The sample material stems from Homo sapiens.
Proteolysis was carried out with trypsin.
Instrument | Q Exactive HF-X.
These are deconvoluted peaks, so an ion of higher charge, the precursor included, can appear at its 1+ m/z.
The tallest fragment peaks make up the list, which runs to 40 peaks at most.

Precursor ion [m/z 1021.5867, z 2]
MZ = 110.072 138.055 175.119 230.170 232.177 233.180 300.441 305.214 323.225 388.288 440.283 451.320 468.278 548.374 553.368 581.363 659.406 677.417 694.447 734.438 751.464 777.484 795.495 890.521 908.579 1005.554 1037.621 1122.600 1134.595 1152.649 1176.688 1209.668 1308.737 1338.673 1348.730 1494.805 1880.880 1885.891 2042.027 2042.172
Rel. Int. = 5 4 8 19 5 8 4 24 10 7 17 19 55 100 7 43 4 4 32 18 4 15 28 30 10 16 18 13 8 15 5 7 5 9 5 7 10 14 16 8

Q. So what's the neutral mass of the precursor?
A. The expression (m/z − 1.00728) × 2 evaluates to 2041.159 Da.

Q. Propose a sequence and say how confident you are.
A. {"[+304.2071]-YILTIEN[+0.9840]GVGEPK[+304.2071]": "very strong, 99%"}

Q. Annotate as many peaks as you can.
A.
whole tag	305.214
a1	440.283
y1	451.320
b1	468.278
y2	548.374
a2	553.368
b2	581.363
y3-H2O	659.406
y3	677.417
b3	694.447
y4	734.438
b4-H2O	777.484
b4	795.495
y6	890.521
b5	908.579
y7	1005.554
b6	1037.621
y8	1134.595
b7	1152.649
b8	1209.668
b9	1308.737
y10	1348.730
b11	1494.805
p	2042.172

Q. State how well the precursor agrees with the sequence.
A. The expected m/z is 1021.5869, making the error -0.2 ppm.

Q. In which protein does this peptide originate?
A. Titin (TTN, Q8WZ42), residues 28269 to 28281.